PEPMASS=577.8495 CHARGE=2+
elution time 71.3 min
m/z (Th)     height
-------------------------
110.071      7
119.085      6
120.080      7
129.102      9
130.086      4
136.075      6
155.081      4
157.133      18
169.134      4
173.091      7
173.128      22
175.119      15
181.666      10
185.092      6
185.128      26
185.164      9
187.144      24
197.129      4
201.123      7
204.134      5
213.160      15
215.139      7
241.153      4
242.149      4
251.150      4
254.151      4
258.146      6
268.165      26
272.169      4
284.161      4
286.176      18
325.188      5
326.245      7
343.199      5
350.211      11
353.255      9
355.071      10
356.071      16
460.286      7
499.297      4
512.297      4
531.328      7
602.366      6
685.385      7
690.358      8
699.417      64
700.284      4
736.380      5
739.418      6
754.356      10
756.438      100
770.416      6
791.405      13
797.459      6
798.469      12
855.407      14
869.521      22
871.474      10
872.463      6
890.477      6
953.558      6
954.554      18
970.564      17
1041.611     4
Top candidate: LATLGPAATLAR - 99%
Modified residues: none
Calculated mass: 1153.6819 Da
Explained intensity: 55%
Cleavages seen: 9 of 11
From protein: Exodeoxyribonuclease 7 large subunit (xseA, P9WF31)
Protein positions: 350-361
Observed mass: 1153.684 Da
Residues whose order the peaks leave open: T9-A11
Peak assignments:
175.119 → y1
460.286 → y4
531.328 → y5
602.366 → y6
699.417 → y7
350.211 → y7 2+
756.438 → y8
869.521 → y9
970.564 → y10
1041.611 → y11
185.128 → b2
286.176 → b3
739.418 → y8-NH3
512.297 → y11-H2O 2+
268.165 → b3-H2O
157.133 → a2
155.081 → internal GP
173.091 → internal AT
187.144 → internal TL-CO
197.129 → internal TL-H2O
215.139 → internal TL
343.199 → internal ATLG
Another precursor seems to contribute: TVGVLANNPLR, 2+, precursor 577.34. Ions: b2 201.123, b3 258.146, y4 499.297, y7 797.459, y9 953.558

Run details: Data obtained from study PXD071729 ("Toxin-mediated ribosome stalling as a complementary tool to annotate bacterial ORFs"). Species: Mycobacterium tuberculosis H37Rv. The sample was digested using trypsin. Data acquired on Orbitrap Eclipse.